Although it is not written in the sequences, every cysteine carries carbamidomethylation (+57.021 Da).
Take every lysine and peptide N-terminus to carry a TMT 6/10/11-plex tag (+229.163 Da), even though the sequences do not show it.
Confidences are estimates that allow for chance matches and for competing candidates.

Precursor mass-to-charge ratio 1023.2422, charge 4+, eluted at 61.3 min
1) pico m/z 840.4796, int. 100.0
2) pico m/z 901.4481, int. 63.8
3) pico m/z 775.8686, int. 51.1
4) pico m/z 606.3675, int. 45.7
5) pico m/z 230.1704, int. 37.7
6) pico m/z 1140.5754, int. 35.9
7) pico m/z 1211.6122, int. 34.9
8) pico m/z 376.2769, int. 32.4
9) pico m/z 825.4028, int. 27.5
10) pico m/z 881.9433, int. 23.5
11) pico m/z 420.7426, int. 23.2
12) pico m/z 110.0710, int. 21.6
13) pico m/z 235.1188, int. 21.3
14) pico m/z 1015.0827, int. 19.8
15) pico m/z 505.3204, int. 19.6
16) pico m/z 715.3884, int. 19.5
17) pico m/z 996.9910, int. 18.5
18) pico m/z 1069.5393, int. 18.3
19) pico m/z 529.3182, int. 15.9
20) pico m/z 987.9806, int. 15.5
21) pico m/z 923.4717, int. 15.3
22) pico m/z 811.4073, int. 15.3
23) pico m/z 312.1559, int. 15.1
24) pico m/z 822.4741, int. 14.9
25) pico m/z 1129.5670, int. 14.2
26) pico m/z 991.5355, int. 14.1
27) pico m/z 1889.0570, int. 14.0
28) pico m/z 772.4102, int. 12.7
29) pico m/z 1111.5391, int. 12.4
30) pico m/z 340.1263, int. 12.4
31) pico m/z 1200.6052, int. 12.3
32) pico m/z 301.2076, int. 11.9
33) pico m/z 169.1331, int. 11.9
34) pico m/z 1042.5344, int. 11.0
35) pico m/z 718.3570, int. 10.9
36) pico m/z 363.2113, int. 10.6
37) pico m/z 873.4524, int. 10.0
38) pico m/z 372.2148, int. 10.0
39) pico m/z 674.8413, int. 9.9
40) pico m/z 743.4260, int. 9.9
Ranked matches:
- AVEGEGEPAAAHSDVLTEVEGPVDTAEASSDPHTEK [probable]
Chemical formula: C167[13C]8H275N43[15N]2O67; Calculated mass: 4088.9704 Da; Precursor mass error: -7.5 ppm; Share of listed intensity explained: 90%; Order not shown by the fragments: V2-E3, G4-E5, P8-A9, T17-E18, V19-E27, S30-D31
Fragment matches:
y1: 376.2769
y2: 505.3204
y3: 606.3675
y4: 743.4260
y4^2: 372.2148
y5: 840.4796
y5^2: 420.7426
y7: 1042.5344
y8: 1129.5670
y9: 1200.6052
b1: 301.2076
b3: 529.3182
b5: 715.3884
b6: 772.4102
b7: 901.4481
b9: 1069.5393
b10: 1140.5754
b11: 1211.6122
b12^2: 674.8413
b13^2: 718.3570
b14^2: 775.8686
b15^2: 825.4028
b16^2: 881.9433
b18^2: 996.9910
y4-H2O^2: 363.2113
y5-H2O: 822.4741
b17-H2O^2: 923.4717
b18-H2O^2: 987.9806
a7: 873.4524
internal-PH: 235.1188
internal-PVD: 312.1559
internal-HSD: 340.1263
imm(H): 110.0710
cleaved tag: 230.1704

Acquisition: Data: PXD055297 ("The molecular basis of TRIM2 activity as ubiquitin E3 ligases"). Organisms in this study: Homo sapiens and Mus musculus. The sample: method: TMT isobaric labelling, high pH reversed-phase fractionation, nanoLC-MS/MS DDA; fraction: fraction 3. The peptides result from digestion with trypsin. Fragmentation mode: HCD.